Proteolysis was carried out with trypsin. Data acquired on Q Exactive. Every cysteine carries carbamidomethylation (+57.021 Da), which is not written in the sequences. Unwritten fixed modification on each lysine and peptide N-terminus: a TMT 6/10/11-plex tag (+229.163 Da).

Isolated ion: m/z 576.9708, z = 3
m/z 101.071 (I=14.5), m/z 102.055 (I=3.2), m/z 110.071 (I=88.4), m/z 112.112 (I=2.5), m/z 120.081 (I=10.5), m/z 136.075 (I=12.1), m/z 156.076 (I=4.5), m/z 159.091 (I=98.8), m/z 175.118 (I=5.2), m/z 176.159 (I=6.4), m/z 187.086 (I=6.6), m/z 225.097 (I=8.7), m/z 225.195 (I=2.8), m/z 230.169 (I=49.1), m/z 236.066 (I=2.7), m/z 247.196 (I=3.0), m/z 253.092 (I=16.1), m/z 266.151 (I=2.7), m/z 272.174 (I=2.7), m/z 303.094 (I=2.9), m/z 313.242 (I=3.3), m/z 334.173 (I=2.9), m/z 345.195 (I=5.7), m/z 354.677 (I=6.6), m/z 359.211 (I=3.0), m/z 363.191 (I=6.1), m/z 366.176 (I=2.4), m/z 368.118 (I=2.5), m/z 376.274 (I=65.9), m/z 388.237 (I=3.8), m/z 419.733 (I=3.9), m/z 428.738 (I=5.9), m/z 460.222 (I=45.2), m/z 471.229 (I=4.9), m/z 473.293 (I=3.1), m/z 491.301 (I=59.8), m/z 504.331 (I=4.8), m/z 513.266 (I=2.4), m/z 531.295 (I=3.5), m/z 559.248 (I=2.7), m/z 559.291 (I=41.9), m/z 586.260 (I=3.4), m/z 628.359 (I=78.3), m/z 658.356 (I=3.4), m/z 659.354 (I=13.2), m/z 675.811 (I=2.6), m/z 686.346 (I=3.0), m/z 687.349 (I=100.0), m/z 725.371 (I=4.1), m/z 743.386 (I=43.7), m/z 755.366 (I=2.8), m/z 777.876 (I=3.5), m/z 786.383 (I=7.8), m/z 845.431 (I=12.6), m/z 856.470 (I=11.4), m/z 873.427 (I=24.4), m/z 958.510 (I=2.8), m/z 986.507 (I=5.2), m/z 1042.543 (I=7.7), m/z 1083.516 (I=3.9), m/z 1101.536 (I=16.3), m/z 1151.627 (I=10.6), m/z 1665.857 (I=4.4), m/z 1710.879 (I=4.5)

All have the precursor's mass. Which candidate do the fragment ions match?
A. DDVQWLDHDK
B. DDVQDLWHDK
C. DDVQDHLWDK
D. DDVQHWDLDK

A = DDVQWLDHDK.

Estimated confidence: 99%
Ions assigned: {"101.071": "imm. Q", "110.071": "imm. H", "159.091": "imm. W", "225.097": "int(DH-CO)", "230.169": "intact tag", "253.092": "int(DH)", "345.195": "b1", "363.191": "y4-H2O++", "366.176": "int(LDH)", "368.118": "int(DHD)", "376.274": "y1", "419.733": "y5-H2O++", "428.738": "y5++", "460.222": "b2", "473.293": "y2-H2O", "491.301": "y2", "513.266": "y6-NH3++", "531.295": "a3", "559.291": "b3", "628.359": "y3", "659.354": "a4", "687.349": "b4", "725.371": "y4-H2O", "743.386": "y4", "845.431": "a5", "856.470": "y5", "873.427": "b5", "958.510": "a6", "986.507": "b6", "1042.543": "y6", "1101.536": "b7"}